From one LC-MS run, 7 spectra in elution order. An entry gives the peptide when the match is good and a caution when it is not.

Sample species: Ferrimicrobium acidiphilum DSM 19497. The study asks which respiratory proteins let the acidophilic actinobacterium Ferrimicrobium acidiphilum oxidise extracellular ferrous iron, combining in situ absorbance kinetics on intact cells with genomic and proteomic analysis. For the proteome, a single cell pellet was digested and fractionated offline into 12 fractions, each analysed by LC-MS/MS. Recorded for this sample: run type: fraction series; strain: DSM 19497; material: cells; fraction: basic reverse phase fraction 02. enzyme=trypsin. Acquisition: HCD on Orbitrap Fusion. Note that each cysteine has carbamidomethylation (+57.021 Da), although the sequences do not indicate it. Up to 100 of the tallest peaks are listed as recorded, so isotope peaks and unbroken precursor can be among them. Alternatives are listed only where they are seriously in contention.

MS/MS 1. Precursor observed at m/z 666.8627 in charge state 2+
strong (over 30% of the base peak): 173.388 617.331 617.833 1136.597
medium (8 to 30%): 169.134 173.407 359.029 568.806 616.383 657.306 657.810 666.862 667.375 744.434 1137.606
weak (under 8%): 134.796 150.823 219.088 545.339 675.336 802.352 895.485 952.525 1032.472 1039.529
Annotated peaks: a2 169.134, y11++ 568.806, y12++ 617.331, y12++ isotope 617.833, parent++ 666.862, y8 895.485, y9 952.525, y10 1039.529, y11 1136.597, y11 isotope 1137.606
First choice: VPPSGHVAGVWAR - 90%
Mods: none
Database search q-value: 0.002
Protein match: Phage tail sheath protein (FEAC_28460, A0A0D8FR14)

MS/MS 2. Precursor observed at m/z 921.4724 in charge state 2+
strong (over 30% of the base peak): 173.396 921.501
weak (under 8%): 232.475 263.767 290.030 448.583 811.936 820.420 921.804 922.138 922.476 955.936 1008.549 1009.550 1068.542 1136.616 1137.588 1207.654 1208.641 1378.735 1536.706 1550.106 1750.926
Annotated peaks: y9 1008.549, y10 1137.588, y11 1208.641, y13 1378.735
First choice: FTSQGLAQ(deam)TTFSIAVNR - 85%
Mods: deamidation on Q8
Protein match: Single-stranded DNA-binding protein (ssb, A0A0D8FW67)

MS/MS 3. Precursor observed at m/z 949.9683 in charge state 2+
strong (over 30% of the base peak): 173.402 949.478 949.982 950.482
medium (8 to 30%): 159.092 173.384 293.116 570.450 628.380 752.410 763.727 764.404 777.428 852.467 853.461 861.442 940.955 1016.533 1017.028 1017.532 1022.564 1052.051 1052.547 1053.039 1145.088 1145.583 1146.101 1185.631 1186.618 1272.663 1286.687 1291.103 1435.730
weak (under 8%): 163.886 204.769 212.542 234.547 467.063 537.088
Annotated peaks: y9 852.467, parent-H2O++ 940.955, y11 1022.564, y12 1185.631, y13 1272.663, y14 1435.730
First choice: FAGSTYSYGITGLSGAHPL - 90%
Mods: none
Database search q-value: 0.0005
Protein match: SCP domain-containing protein (FEAC_26540, A0A0D8FR53)

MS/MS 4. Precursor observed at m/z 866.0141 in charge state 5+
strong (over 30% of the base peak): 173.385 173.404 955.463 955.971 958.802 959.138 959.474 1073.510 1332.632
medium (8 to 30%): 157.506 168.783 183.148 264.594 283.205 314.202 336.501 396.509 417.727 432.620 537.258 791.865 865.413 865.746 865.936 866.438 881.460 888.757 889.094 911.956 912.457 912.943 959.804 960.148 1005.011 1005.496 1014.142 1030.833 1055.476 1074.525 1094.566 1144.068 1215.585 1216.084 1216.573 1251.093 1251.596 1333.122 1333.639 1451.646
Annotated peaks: y8++ 417.727, b10++ 537.258, y24+++ 888.757, y24+++ isotope 889.094, y16++ 911.956, y16++ isotope 912.457, b17++ 912.943, y17++ 955.463, y17++ isotope 955.971, y26+++ 958.802, y26+++ isotope 959.138, y26+++ 2nd isotope 959.474, y26+++ 3rd isotope 959.804, y18++ 1005.011, b10 1073.510, y10 1094.566, y22++ 1215.585, y22++ isotope 1216.084, y23++ 1251.093, y23++ isotope 1251.596, y24++ 1332.632, b14 1451.646
First choice: TTLHGFGMLDYGSAPIYAGSNYVSPQ(deam)LHHDPYPYSVAAAR as its M+1 isotope - 90%
Mods: deamidation on Q26
Protein match: Bacterial extracellular solute-binding protein (FEAC_15970, A0A0D8FTR0)

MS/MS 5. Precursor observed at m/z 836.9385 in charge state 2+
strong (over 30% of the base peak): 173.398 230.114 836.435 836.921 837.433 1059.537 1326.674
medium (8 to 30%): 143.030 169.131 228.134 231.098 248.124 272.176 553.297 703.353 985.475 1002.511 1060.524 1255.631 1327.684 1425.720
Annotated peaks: VQ internal 228.134, y2-H2O 230.114, y2-NH3 231.098, y2 248.124, a2 272.176, b6 703.353, b9-NH3 985.475, b9 1002.511, b10 1059.537, b12 1255.631, b13 1326.674, b13 isotope 1327.684
First choice: WIAFNAGLEGPVAVQT - 90%
Mods: none
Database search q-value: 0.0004
Protein match: Chaperonin GroEL (groEL2, A0A0D8FX83)

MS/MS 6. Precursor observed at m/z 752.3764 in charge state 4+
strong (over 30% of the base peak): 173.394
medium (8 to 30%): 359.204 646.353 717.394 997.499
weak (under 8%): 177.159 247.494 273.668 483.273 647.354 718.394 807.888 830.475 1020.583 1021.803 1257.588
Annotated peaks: y3 359.204, y6 646.353, y6 isotope 647.354, y7 717.394, y7 isotope 718.394, y8 830.475, b12 997.499, b14 1257.588
First choice: AGASPVGAESGLMEVQELATNYLATSVPSR as its M+1 isotope - 45%; else AGASPVGAESGLMEVQELATN(deam)YLATSVPSR - 10%
Deamidation and a 13C precursor both add about 1 Da.

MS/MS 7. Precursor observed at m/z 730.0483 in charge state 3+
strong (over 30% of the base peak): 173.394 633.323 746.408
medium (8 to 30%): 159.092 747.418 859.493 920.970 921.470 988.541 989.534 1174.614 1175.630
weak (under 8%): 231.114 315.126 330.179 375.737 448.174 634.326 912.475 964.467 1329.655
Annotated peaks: immonium W 159.092, b2-H2O 231.114, b3-H2O 330.179, y5 633.323, y5 isotope 634.326, y6 746.408, y6 isotope 747.418, y7 859.493, y16-NH3++ 912.475, y8 988.541, y9 1174.614, b12 1329.655
First choice: FTVPVGVDQAWEILTDLER - 90%
Mods: none
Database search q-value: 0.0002
Protein match: Carbon monoxide dehydrogenase subunit G (CoxG) (FEAC_06330, A0A0D8FX17)